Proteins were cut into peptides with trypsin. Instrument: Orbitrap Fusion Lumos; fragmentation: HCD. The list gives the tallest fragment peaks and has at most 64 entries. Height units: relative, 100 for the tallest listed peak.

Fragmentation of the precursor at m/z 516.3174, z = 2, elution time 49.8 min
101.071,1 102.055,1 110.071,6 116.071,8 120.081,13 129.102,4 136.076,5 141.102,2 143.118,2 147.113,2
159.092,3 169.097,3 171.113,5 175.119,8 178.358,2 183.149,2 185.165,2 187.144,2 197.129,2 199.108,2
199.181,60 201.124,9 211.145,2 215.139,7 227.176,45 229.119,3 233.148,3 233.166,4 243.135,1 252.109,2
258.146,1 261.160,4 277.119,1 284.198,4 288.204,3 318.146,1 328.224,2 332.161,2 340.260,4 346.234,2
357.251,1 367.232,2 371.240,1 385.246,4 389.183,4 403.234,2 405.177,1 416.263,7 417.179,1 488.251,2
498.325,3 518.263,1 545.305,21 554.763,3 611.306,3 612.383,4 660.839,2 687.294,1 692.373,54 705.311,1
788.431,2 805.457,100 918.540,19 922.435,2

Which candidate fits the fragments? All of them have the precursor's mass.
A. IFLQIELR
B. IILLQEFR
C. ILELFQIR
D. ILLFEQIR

Which one? D, ILLFEQIR. b and y ion matches: 4 for A, 7 for B, 7 for C and 10 for D.

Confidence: 0.99
Peaks accounted for:
- y6, 805.457
- a2, 199.181
- y5, 692.373
- b2, 227.176
- y4, 545.305
- y7, 918.540
- imm(F), 120.081
- y1, 175.119
- y3, 416.263
- int LF-CO, 233.166
- int LF, 261.160
- b3, 340.260
- y2, 288.204
- y6^2, 403.234
- y6-NH3, 788.431
- imm(E), 102.055
- int FEQ, 405.177
- int LFEQ, 518.263
- imm(Q), 101.071
- int FE, 277.119